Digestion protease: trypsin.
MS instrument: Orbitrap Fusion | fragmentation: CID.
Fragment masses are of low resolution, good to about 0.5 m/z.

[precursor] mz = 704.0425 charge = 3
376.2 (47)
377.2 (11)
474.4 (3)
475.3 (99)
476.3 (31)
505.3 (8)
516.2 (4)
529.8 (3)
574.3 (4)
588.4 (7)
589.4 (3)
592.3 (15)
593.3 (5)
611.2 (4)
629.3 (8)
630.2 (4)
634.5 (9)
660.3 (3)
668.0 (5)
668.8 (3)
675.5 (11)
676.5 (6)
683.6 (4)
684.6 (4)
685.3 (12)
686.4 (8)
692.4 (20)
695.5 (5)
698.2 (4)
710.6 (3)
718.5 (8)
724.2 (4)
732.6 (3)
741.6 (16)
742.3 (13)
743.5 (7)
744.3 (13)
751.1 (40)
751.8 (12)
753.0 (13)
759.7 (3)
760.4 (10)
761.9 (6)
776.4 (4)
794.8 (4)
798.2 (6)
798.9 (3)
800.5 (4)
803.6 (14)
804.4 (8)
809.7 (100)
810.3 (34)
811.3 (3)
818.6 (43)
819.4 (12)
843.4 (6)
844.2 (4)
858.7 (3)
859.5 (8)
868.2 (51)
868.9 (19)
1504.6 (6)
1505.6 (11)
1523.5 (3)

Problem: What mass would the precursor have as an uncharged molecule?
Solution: M = (m/z − 1.00728) × 3 = 2109.106 Da.

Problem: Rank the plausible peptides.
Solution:
  EASDIILTDDNFTSIVK(tmt) (confident, 99%)

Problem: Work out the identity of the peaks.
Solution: {"y1": 376.2, "y1 13C": 377.2, "y2": 475.3, "y2 13C": 476.3, "b5": 516.2, "y3": 588.4, "y3 13C": 589.4, "b6-H2O": 611.2, "b6": 629.3, "b6 13C": 630.2, "y9++": 634.5, "b12++": 668.0, "y4": 675.5, "y4 13C": 676.5, "y10++": 685.3, "b13++": 718.5, "y11++": 741.6, "b14-H2O++": 753.0, "b14++": 761.9, "y5": 776.4, "y12++": 798.2, "b15-H2O++": 809.7, "b15++": 818.6, "b8": 843.4, "b16++": 868.2, "b14-H2O": 1504.6, "b14-NH3": 1505.6}

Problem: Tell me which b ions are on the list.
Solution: b5, b6, b8, b12, b13, b14, b15 and b16.

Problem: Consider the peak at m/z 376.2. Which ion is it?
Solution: The peak at m/z 376.2 is the ion y1, which here means the last residue (K), charge 1+.

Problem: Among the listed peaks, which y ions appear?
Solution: y1, y2, y3, y4, y5, y9, y10, y11 and y12.

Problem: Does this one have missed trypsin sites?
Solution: None present.